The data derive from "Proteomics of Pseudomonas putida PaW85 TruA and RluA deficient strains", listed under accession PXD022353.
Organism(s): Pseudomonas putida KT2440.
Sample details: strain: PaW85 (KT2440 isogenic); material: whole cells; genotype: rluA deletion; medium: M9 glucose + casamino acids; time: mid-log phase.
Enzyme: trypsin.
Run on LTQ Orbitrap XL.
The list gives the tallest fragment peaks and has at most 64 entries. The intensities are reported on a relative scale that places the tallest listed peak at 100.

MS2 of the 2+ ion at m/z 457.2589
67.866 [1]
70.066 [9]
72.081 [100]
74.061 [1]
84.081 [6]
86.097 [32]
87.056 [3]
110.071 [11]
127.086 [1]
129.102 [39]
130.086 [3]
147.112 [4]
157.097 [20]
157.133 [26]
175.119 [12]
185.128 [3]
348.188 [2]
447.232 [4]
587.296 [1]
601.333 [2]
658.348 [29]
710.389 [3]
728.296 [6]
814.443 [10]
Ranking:
1) VGVGGPVGSGK, 99%
Modified residues: none
Precursor mass error: +0.4 ppm
Intensity explained: 69%
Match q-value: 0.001
Protein: Urease accessory protein UreG (ureG, Q88J00)
Residues: 10-20
Organism: Pseudomonas putida
Observed mass: 912.503 Da
Residues whose order the peaks leave open: G5-V7, G8-S9
Peak annotations:
67.866 [1] <none>
70.066 [9] <imm. P>
72.081 [100] <imm. V>
74.061 [1] <none>
84.081 [6] <imm. K-NH3>
86.097 [32] <none>
87.056 [3] <none>
110.071 [11] <none>
127.086 [1] <none>
129.102 [39] <a2+>
130.086 [3] <y1-NH3+>
147.112 [4] <y1+>
157.097 [20] <b2+>
157.133 [26] <none>
175.119 [12] <none>
185.128 [3] <none>
348.188 [2] <y4+>
447.232 [4] <none>
587.296 [1] <none>
601.333 [2] <y7+>
658.348 [29] <y8+>
710.389 [3] <b9+>
728.296 [6] <none>
814.443 [10] <y10+>